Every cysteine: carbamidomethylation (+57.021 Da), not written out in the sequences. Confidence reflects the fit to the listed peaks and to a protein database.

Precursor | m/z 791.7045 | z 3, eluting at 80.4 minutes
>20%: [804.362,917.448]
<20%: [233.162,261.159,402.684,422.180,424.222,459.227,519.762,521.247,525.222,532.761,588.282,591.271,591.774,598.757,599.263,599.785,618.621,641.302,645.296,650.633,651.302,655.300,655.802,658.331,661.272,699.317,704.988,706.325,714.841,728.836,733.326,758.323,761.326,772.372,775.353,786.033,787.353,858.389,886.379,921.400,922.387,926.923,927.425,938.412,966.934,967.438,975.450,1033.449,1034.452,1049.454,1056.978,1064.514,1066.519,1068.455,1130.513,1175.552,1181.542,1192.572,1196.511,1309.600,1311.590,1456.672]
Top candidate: IFYPHNFFDQFLAT[Dehydrated]EVCSR
ID confidence: 0.60
Could also be: IFYPHNFFDQFLATE[Dehydrated]VCSR (confidence 0.25)
Localization is not certain.
Measured neutral mass: 2372.092 Da
Annotation (top candidate): 422.180 = y(3) +CSR; 521.247 = y(4) +V; 733.326 = y(6) +T[Dehydrated]E; 804.362 = y(7) +A; 402.684 = y(7)++; 917.448 = y(8) +L; 459.227 = y(8)++; 1064.514 = y(9) +F; 532.761 = y(9)++; 1192.572 = y(10) +Q; 858.389 = y(14)++; 975.450 = y(16)++ +PH; 650.633 = y(16)+++; 1056.978 = y(17)++ +Y; 704.988 = y(17)+++; 1130.513 = y(18)++ +F; 261.159 = b(2) +IF; 424.222 = b(3) +Y; 658.331 = b(5) +PH; 772.372 = b(6) +N; 1066.519 = b(8) +FF; 1181.542 = b(9) +D; 591.271 = b(9)++; 1309.600 = b(10) +Q; 655.300 = b(10)++; 1456.672 = b(11) +F; 728.836 = b(11)++; 1175.552 = y(10)-NH3; 588.282 = y(10)-NH3++; 645.296 = y(11)-H2O++; 966.934 = y(16)-NH3++; 233.162 = a(2); 786.033 = prec-NH3+++; 758.323 = int(PHNFFD); 591.774 = b(9)++ M+1; 655.802 = b(10)++ M+1; 967.438 = y(16)-NH3++ M+1

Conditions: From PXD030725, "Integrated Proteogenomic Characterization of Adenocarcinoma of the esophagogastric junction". This sample is of Homo sapiens origin. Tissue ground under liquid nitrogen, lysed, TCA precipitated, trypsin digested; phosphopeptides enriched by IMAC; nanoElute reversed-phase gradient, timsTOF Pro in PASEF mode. Experimental condition: material: esophagogastric junction tissue. The sample was digested using trypsin.